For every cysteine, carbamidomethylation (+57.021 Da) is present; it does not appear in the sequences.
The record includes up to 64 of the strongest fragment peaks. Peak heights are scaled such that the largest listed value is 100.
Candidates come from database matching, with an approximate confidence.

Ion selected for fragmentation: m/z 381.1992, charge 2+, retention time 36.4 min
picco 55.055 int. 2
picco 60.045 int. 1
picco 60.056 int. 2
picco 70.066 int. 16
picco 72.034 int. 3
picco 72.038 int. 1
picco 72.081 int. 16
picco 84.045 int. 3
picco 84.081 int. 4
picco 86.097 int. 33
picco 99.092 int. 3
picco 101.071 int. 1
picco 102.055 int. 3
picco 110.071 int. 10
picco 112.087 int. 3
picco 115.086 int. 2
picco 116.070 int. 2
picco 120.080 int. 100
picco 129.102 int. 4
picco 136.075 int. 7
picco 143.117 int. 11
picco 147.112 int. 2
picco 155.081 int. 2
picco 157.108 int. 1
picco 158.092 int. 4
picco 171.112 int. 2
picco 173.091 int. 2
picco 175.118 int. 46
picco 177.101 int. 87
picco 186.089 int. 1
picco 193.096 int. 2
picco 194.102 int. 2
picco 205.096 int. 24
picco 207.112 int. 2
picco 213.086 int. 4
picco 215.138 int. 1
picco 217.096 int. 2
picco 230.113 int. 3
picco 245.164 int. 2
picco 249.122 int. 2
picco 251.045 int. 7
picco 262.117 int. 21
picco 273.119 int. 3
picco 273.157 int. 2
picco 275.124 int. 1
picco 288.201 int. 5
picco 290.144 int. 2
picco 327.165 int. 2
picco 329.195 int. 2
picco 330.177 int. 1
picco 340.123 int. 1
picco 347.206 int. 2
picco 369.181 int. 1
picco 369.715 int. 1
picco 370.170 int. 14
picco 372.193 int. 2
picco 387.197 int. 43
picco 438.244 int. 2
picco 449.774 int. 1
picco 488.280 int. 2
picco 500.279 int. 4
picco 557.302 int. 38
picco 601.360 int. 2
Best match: GFGLPDR, confident, 99%
PTMs: none; Precursor mass error: -3.9 ppm; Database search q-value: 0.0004
Explained peaks: 175.118 [y_1]; 290.144 [y_2]; 387.197 [y_3]; 500.279 [y_4]; 557.302 [y_5]; 205.096 [b_2]; 262.117 [b_3]; 157.108 [y_1-H2O]; 158.092 [y_1-NH3]; 273.119 [y_2-NH3]; 370.170 [y_3-NH3]; 177.101 [a_2]; 372.193 [p-H2O++]; 143.117 [internal GL-CO]; 171.112 [internal GL]; 213.086 [internal PD]; 70.066 [imm(P)]; 86.097 [imm(L/I)]; 112.087 [imm(R-NH3)]; 120.080 [imm(F)]

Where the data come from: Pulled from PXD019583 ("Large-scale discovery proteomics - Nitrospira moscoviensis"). In terms of species, the sample is from Nitrospira moscoviensis. Experimental condition: run type: fraction series; strain: M-1; genome: NZ_CP011801.1; material: cells; medium: NOB mineral salts medium with nitrite; setting: membrane bioreactor, steady state; extract: soluble protein fraction, high pH reversed-phase fractionated; fraction: high pH fraction 3. Peptides were generated by digestion with trypsin. Mass spectrometer used: Q Exactive.